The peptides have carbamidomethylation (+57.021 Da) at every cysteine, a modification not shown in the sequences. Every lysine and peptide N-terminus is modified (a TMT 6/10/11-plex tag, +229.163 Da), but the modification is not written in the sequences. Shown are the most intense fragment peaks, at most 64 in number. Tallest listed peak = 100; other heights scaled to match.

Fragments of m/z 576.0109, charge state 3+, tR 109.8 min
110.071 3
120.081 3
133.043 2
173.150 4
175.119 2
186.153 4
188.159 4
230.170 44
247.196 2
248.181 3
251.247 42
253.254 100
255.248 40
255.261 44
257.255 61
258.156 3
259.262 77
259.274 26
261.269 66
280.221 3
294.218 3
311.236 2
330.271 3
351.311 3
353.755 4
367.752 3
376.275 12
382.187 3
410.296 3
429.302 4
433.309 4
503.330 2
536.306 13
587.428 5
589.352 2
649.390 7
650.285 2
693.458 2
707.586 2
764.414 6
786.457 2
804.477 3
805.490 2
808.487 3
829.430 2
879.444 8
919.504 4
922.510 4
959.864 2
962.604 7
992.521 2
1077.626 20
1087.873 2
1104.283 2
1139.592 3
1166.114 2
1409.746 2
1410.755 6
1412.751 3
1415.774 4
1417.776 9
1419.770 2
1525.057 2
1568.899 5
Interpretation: KFIDDLCK
P(correct): 90%
Other possibilities: n/a
PTMs: only the fixed ones
Mass error: +0.3 ppm
Matched intensity: 19%
From protein: Lysyl-tRNA synthetase, class II (MGAL_10B014535, A0A8B6DHK3)
Protein's organism: Mytilus galloprovincialis
Observed mass: 1725.011 Da
Residues whose order the peaks leave open: none
Ion assignments: {"376.28": "y1", "536.31": "y2", "649.39": "y3", "764.41": "y4", "879.44": "y5", "992.52": "y6", "1139.59": "y7", "587.43": "b1", "294.22": "b1++", "367.75": "b2++", "962.60": "b4", "1077.63": "b5", "120.08": "imm F", "133.04": "imm C(cam)", "230.17": "intact tag"}

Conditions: Species: Mytilus galloprovincialis. Conditions of this sample: material: oocytes; multiplexed conditions: seawater control, DMSO 1.5 M, ethylene glycol 1.5 M, each cryoprotectant with flash freezing or monitored slow freezing; fraction: 6. Digested with trypsin. MS used: LTQ Orbitrap Elite.